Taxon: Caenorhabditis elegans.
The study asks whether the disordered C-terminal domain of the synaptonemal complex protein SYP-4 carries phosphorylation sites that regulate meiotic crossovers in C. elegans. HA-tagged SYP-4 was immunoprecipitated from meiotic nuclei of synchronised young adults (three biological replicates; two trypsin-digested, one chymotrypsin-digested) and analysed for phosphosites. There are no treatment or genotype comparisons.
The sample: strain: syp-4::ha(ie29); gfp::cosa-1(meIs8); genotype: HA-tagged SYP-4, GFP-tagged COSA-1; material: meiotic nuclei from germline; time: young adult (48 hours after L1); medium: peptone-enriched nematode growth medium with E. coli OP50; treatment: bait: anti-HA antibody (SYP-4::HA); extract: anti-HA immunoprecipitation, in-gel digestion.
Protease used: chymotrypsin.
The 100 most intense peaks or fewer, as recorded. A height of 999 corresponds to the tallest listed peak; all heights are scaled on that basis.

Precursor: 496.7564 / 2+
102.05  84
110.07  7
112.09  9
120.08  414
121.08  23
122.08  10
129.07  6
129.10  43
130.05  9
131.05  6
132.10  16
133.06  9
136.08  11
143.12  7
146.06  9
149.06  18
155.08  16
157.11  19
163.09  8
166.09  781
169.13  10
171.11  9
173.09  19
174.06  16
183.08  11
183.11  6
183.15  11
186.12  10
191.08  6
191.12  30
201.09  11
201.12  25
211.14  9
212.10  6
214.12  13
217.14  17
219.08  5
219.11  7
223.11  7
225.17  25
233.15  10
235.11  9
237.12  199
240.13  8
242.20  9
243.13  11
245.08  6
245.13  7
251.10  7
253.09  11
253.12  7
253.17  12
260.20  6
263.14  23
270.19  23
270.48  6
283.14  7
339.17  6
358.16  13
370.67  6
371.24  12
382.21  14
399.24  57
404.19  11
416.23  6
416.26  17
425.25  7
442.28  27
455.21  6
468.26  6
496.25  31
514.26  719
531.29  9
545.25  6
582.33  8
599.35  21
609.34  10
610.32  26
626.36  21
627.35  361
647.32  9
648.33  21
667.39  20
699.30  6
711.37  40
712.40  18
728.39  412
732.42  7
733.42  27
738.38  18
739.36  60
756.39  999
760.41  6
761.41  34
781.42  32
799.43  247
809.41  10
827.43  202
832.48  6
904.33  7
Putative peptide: RIEDLEAF
ID confidence: secure, 99%
Modified residues: none
Elemental formula: C44H69N11O15
Calculated mass: 991.4975 Da
Error: +0.8 ppm
Backbone bonds with an ion: 6 of 7
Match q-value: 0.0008
Protein: Large ribosomal subunit protein eL22 (rpl-22, P52819)
Position in protein: 37-44
Taxon: Caenorhabditis elegans
Observed mass: 991.498 Da
Fragment assignments: {"166.09": "y1", "237.12": "y2", "270.19": "b2", "399.24": "b3", "514.26": "b4", "627.35": "b5", "756.39": "b6", "827.43": "b7", "219.11": "y2-H2O", "253.17": "b2-NH3", "382.21": "b3-NH3", "609.34": "b5-H2O", "610.32": "b5-NH3", "738.38": "b6-H2O", "739.36": "b6-NH3", "809.41": "b7-H2O", "242.20": "a2", "371.24": "a3", "599.35": "a5", "728.39": "a6", "799.43": "a7", "173.09": "int(EA-CO)", "183.08": "int(EA-H2O)", "201.09": "int(EA)", "243.13": "int(IE)", "245.08": "int(ED)", "358.16": "int(IED)", "102.05": "immonium E", "112.09": "immonium R-NH3", "120.08": "immonium F", "121.08": "immonium F iso1"}